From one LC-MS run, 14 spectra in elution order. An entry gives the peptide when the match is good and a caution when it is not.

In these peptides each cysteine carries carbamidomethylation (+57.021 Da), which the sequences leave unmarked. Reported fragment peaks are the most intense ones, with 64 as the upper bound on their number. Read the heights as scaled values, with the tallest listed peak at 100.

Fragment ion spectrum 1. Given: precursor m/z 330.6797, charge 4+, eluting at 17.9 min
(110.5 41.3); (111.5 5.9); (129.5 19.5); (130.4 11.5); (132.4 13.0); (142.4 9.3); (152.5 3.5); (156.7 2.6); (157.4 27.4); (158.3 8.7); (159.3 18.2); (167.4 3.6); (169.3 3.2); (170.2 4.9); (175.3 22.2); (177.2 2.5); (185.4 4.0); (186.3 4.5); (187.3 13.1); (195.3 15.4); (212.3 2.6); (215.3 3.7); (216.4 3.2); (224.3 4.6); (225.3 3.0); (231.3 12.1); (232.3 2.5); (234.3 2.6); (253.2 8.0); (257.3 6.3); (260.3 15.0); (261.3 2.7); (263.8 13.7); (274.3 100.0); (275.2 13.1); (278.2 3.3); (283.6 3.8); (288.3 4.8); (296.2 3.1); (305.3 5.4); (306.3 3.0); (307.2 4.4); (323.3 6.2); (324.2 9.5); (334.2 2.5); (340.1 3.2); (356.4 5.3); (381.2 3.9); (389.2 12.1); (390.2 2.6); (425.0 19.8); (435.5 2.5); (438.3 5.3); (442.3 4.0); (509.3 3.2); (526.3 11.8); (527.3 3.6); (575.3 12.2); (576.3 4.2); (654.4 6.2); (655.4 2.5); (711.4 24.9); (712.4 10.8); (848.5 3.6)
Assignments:
- y2, 274.3
- y3, 389.2
- y3²⁺, 195.3
- y4, 526.3
- y4²⁺, 263.8
- y5, 654.4
- y6, 711.4
- y6²⁺, 356.4
- y7, 848.5
- y7²⁺, 425.0
- y3 isotope, 390.2
- y4 isotope, 527.3
- y5 isotope, 655.4
- y6 isotope, 712.4
Potential peptides:
1. ALTWHGKHDVR (confidence 95%)
Precursor error: +0.2 ppm

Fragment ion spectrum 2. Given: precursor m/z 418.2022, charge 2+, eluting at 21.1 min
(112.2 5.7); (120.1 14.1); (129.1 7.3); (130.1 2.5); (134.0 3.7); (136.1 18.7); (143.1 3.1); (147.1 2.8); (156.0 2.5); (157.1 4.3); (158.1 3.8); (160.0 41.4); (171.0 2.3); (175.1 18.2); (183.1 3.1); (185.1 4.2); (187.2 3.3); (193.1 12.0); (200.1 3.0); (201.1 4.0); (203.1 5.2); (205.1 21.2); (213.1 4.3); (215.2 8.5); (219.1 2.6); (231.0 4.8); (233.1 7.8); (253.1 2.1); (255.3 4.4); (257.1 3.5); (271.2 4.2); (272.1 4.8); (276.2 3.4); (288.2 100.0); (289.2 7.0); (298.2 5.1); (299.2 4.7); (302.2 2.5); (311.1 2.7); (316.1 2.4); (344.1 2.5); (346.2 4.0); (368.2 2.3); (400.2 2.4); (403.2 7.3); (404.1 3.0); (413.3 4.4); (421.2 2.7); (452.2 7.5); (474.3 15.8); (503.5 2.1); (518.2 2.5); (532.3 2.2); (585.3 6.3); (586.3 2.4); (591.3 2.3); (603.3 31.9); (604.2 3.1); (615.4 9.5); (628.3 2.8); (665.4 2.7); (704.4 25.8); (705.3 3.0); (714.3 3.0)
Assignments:
- y1, 175.1
- y2, 288.2
- y3, 403.2
- y4, 474.3
- y5, 603.3
- y6, 704.4
- b2, 233.1
- y1-H2O, 157.1
- y2-NH3, 271.2
- y5-H2O, 585.3
- b2-H2O, 215.2
- b3-H2O, 344.1
- a2, 205.1
- y5 isotope, 604.2
- y6 isotope, 705.3
Potential peptides:
1. MTEADIR (confidence 99%)
Precursor error: -0.8 ppm

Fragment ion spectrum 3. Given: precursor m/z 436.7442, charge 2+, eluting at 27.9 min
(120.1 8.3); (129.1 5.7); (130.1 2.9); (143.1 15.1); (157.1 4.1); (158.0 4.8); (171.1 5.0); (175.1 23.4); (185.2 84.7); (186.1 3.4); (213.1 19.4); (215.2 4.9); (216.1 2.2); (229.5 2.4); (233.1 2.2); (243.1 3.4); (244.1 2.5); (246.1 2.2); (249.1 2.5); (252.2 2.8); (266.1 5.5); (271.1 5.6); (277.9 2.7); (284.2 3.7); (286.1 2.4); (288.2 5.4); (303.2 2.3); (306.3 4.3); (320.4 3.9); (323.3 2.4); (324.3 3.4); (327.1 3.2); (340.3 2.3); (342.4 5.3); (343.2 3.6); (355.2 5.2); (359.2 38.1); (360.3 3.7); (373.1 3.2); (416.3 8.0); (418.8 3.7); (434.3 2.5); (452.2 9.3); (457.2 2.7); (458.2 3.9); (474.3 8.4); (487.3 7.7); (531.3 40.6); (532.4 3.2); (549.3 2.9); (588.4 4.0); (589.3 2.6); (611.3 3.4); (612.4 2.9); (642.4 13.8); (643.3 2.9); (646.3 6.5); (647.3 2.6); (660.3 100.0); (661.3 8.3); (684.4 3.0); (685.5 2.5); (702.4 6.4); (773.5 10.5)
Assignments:
- y1, 175.1
- y2, 288.2
- y3, 359.2
- y4, 474.3
- y5, 531.3
- y6, 660.3
- y7, 773.5
- b2, 213.1
- y1-H2O, 157.1
- y4-NH3, 457.2
- y6-H2O, 642.4
- b3-H2O, 324.3
- a2, 185.2
- y3 isotope, 360.3
- y5 isotope, 532.4
- y6 isotope, 661.3
Potential peptides:
1. VIEGDALR (confidence 95%)
Precursor error: -2.8 ppm

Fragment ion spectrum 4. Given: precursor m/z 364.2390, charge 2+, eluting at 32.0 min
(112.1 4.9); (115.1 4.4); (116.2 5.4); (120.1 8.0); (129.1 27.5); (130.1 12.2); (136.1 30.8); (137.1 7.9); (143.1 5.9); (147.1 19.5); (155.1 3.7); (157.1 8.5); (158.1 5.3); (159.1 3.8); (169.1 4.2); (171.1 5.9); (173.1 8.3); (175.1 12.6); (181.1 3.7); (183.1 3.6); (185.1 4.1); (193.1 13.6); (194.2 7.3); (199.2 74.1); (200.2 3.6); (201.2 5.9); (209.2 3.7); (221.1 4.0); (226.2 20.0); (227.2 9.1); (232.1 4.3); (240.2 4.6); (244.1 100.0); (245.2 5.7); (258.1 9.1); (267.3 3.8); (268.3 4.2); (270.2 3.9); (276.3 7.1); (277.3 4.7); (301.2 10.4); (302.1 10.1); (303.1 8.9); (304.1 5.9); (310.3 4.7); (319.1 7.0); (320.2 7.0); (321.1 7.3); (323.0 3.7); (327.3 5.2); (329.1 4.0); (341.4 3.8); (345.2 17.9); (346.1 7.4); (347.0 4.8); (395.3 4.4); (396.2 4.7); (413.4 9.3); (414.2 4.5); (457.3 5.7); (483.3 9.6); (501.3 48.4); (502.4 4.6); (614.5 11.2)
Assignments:
- y1, 147.1
- y2, 244.1
- y5, 501.3
- y6, 614.5
- b4, 413.4
- y1-H2O, 129.1
- y2-H2O, 226.2
- y5-H2O, 483.3
- b2-H2O, 209.2
- b4-H2O, 395.3
- a2, 199.2
- y5 isotope, 502.4
Potential peptides:
1. LLSVAPK (confidence 98%)
Precursor error: -0.7 ppm

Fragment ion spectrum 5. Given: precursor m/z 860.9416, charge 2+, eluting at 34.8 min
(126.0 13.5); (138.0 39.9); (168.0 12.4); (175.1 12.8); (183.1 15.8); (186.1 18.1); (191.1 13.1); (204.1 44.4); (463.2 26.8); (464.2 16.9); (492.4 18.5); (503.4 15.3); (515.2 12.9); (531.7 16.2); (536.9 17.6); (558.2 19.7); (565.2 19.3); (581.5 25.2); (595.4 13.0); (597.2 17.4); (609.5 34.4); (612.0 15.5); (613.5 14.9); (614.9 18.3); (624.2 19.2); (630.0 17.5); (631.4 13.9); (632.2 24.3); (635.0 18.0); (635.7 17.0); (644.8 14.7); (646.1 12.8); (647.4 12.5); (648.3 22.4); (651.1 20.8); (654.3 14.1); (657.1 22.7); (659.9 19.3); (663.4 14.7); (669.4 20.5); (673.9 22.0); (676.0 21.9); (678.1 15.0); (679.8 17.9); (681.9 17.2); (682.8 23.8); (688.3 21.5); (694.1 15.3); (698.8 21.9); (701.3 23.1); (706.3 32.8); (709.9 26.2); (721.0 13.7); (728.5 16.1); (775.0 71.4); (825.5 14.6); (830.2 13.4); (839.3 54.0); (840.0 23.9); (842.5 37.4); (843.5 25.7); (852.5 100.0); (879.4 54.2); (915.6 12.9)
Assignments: no assignments
Potential peptides: no peptide assigned

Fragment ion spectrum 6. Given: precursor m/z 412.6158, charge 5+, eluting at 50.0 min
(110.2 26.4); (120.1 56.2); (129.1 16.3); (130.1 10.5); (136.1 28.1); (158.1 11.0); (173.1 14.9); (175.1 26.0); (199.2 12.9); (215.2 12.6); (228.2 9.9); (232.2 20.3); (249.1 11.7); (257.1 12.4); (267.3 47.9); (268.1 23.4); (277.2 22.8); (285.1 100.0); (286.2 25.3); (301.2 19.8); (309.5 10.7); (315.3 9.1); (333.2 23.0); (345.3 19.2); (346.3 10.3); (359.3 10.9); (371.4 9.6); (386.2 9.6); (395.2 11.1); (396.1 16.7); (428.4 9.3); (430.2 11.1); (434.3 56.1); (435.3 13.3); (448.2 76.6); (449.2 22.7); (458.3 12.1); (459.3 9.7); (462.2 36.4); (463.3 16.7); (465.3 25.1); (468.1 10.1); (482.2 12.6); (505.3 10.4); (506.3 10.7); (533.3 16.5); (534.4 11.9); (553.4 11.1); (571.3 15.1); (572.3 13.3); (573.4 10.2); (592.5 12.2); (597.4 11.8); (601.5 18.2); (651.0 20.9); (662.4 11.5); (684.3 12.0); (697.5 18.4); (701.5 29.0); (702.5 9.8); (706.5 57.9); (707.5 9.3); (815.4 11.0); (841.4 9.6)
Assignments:
- y1, 175.1
- y2, 232.2
- y3, 333.2
- y4, 434.3
- y5, 571.3
- y7, 815.4
- y10²⁺, 601.5
- y11²⁺, 651.0
- y12²⁺, 701.5
- b2, 285.1
- b3, 448.2
- y1-NH3, 158.1
- y2-NH3, 215.2
- a2, 257.1
- a4, 533.3
- b3-H2O or b7²⁺, 430.2
- imm. H, 110.2
- imm. F, 120.1
- imm. Y, 136.1
- y4 isotope, 435.3
- b3 isotope, 449.2
Potential peptides:
1. FHYIPTVTREPFHTTGR (confidence 99%)
Precursor error: -0.4 ppm

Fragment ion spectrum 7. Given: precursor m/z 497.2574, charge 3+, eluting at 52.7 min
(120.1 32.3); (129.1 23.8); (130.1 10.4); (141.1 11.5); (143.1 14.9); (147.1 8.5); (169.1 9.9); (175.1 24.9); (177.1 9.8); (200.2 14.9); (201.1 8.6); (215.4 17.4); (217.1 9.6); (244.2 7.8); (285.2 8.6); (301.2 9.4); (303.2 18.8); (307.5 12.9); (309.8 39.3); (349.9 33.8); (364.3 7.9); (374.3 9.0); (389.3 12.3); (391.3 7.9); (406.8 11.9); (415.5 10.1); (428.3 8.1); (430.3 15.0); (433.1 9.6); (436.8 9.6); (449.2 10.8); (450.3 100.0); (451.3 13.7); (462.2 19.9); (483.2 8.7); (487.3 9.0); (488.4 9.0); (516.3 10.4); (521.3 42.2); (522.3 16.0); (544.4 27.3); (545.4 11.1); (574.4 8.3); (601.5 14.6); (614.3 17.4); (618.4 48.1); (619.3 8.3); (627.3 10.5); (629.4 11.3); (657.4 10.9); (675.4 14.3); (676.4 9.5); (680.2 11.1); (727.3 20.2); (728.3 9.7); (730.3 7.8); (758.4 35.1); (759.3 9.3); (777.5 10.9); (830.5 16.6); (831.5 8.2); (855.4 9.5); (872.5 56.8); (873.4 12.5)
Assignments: no assignments
Potential peptides: unassigned

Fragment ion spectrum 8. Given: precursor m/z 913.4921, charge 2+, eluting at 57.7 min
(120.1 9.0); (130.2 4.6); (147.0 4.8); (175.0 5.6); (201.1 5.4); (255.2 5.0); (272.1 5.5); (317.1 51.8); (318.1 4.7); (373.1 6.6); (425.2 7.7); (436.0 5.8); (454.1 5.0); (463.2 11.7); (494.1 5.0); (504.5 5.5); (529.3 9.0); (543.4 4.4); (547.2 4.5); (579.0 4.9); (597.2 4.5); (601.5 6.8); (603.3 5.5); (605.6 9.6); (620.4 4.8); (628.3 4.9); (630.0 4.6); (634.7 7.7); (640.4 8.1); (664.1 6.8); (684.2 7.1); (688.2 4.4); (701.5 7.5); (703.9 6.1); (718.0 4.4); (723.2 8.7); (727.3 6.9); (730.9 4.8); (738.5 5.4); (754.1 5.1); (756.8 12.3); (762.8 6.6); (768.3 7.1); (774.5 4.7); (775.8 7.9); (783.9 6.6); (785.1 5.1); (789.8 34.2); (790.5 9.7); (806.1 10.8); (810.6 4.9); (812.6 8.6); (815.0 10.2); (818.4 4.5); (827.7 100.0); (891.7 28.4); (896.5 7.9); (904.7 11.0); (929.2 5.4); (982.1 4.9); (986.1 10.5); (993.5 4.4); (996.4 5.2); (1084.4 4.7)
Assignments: no assignments
Potential peptides: no confident match

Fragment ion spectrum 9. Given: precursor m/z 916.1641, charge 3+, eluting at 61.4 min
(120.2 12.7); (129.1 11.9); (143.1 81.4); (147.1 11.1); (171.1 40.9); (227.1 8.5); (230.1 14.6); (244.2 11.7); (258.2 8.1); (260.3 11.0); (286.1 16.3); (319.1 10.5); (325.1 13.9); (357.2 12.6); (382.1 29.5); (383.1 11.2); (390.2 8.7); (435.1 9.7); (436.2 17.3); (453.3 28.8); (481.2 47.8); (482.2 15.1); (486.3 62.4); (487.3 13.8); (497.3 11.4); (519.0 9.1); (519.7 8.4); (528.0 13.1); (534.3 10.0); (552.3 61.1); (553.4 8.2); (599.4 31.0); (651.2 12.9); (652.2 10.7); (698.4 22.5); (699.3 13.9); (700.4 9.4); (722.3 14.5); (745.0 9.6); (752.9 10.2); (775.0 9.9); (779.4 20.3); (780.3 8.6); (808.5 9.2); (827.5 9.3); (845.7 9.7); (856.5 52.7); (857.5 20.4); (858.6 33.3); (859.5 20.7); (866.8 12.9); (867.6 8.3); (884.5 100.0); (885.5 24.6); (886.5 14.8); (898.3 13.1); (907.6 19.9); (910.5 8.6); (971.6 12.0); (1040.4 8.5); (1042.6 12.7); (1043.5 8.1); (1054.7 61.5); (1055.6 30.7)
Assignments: no assignments
Potential peptides: unknown

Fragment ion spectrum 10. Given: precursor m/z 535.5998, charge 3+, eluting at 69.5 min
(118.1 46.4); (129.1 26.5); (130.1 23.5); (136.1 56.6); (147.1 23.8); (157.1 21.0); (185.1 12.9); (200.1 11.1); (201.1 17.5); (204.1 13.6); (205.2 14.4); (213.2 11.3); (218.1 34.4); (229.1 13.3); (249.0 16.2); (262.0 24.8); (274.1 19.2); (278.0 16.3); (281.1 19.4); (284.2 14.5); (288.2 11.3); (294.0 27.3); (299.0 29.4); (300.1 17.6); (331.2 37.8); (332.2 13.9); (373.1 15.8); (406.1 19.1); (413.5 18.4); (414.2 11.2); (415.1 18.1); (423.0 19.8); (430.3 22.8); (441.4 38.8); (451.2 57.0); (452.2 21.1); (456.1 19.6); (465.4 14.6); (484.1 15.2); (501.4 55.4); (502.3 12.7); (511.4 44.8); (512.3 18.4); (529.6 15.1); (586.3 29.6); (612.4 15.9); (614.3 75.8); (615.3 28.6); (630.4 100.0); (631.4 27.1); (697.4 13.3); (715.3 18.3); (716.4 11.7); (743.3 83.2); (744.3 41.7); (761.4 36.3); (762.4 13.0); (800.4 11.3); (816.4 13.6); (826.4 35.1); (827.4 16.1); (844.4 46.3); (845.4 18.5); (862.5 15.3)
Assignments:
- y1, 147.1
- y2, 218.1
- y3, 331.2
- y4, 430.3
- y5, 501.4
- y6, 630.4
- y7, 761.4
- y8, 862.5
- b2, 288.2
- b3, 451.2
- b4, 614.3
- b5, 743.3
- b6, 844.4
- y2-H2O, 200.1
- y2-NH3, 201.1
- b6-H2O, 826.4
- a4, 586.3
- a5, 715.3
- a1 or y1-H2O, 129.1
- imm. Y, 136.1
- b3 isotope, 452.2
- y5 isotope, 502.3
- b4 isotope, 615.3
- y6 isotope, 631.4
- b5 isotope, 744.3
- y7 isotope, 762.4
- b6-H2O isotope, 827.4
- b6 isotope, 845.4
Potential peptides:
1. RMYYETMEAVLAK (confidence 99%)
Precursor error: +2.3 ppm

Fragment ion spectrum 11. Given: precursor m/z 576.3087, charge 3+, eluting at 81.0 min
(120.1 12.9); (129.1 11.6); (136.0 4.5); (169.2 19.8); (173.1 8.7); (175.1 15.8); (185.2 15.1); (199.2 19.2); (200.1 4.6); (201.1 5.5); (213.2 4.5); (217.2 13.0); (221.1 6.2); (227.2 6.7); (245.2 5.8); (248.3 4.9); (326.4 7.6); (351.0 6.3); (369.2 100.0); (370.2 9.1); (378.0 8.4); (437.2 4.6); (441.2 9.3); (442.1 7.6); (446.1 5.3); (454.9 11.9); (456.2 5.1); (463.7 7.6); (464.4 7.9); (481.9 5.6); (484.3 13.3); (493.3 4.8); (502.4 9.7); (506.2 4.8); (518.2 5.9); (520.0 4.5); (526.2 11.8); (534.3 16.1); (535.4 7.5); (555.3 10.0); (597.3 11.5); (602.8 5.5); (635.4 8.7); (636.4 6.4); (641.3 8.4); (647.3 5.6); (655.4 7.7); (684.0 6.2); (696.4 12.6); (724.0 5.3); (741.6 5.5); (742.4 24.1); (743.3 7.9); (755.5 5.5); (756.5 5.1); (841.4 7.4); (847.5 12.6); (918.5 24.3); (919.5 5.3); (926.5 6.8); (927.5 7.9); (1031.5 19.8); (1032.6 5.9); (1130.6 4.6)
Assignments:
- y1, 175.1
- y3, 369.2
- y3²⁺, 185.2
- y4, 484.3
- y5, 597.3
- y6, 696.4
- y8²⁺, 441.2
- b2, 201.1
- b7, 847.5
- b8, 918.5
- b9, 1031.5
- b10, 1130.6
- a2, 173.1
- imm. F, 120.1
- y3 isotope, 370.2
- b8 isotope, 919.5
- b9 isotope, 1032.6
Potential peptides:
1. AELDRFDAIVLDPPR (confidence 95%)
Precursor error: -0.4 ppm

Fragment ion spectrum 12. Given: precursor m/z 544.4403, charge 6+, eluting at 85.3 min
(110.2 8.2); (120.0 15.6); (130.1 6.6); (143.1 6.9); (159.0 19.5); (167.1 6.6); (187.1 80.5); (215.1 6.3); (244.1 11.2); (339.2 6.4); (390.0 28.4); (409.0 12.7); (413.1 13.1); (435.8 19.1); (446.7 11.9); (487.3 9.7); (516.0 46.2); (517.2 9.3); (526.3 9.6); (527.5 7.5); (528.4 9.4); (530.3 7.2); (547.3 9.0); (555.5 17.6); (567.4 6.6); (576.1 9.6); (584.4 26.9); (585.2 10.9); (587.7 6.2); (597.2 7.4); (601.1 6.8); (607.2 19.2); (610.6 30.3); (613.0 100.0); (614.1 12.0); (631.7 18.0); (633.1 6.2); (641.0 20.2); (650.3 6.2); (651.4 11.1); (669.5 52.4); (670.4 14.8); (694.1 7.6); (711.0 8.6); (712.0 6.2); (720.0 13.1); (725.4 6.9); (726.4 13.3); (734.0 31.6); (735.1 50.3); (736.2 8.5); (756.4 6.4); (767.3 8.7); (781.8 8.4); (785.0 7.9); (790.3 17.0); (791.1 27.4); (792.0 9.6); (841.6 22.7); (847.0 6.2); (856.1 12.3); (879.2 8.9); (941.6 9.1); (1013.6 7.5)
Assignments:
- y4, 487.3
- y4²⁺, 244.1
- y6, 756.4
- y8²⁺, 435.8
- y9²⁺, 516.0
- y11²⁺, 613.0
- y12²⁺, 669.5
- y13²⁺, 735.1
- y20³⁺, 785.0
- y23³⁺, 879.2
- b2, 215.1
- a2, 187.1
- imm. H, 110.2
- imm. W, 159.0
Potential peptides:
1. TICDHLAVMRPEAWLMIGHCGGLRPSQR (confidence 98%)
Precursor error: +1.3 ppm

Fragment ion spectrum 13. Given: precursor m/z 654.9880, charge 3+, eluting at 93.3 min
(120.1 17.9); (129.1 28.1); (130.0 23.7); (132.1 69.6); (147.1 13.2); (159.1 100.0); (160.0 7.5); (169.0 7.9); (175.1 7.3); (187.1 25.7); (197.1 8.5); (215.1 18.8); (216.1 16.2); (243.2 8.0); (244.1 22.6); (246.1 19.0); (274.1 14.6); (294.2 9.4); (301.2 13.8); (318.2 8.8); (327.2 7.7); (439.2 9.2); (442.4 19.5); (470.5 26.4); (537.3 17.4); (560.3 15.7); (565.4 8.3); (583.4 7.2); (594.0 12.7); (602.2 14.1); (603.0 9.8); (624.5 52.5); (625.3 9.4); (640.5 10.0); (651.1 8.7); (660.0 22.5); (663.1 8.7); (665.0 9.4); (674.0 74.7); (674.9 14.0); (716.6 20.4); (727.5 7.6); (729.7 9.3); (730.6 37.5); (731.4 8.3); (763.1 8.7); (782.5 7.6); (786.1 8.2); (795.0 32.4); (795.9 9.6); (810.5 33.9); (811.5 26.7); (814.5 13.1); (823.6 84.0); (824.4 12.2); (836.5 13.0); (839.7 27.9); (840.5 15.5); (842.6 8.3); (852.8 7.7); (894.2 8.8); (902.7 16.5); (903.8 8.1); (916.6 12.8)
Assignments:
- y1, 132.1
- y2, 318.2
- y6, 716.6
- b2, 274.1
- b7, 810.5
- b10²⁺, 560.3
- b11²⁺, 624.5
- b12²⁺, 674.0
- b13²⁺, 730.6
- b14²⁺, 795.0
- b15²⁺, 823.6
- b16²⁺, 916.6
- b3-H2O, 327.2
- b4-H2O, 442.4
- b14-H2O²⁺, 786.1
- a7, 782.5
- imm. W, 159.1
Potential peptides:
1. SWADGHRPPDQVLEGWL (confidence 95%)
Precursor error: +1.9 ppm

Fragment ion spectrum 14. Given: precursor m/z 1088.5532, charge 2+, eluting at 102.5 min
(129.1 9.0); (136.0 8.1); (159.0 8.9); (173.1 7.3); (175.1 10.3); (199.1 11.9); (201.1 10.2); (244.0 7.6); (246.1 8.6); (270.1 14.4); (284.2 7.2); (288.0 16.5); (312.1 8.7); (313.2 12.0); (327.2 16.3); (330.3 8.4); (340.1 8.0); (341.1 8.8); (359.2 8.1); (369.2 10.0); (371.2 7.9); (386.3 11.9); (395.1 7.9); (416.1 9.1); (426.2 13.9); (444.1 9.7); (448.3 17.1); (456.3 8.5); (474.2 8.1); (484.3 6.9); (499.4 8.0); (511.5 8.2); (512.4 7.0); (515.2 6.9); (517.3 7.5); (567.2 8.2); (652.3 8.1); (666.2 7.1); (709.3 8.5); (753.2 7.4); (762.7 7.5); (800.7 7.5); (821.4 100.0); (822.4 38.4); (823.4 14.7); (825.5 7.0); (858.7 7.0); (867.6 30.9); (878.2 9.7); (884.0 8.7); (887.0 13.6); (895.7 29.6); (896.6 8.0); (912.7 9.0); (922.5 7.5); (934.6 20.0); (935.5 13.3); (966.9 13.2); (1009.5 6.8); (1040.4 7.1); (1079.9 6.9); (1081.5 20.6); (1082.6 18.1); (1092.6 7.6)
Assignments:
- y1, 175.1
- y4, 448.3
- y7, 821.4
- y8, 934.6
- y9, 1081.5
- y17²⁺, 895.7
- b2, 201.1
- b3, 288.0
- b5, 444.1
- b3-H2O, 270.1
- b4-H2O, 369.2
- b5-H2O, 426.2
- a2, 173.1
- a4, 359.2
- a5, 416.1
- imm. Y, 136.0
- y7 isotope, 822.4
- y8 isotope, 935.5
Potential peptides:
1. AESVGPASGPEIFLPYLSGER (confidence 90%)
Precursor error: +3.2 ppm

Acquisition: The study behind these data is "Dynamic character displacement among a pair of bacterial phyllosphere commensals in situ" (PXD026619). The study covers Rhizobium sp. Leaf68 and Sphingomonas sp. Leaf257. Protein cleavage by trypsin. Run on Orbitrap Fusion, fragmented with HCD. The fragment scans are low resolution (about ±0.5 m/z).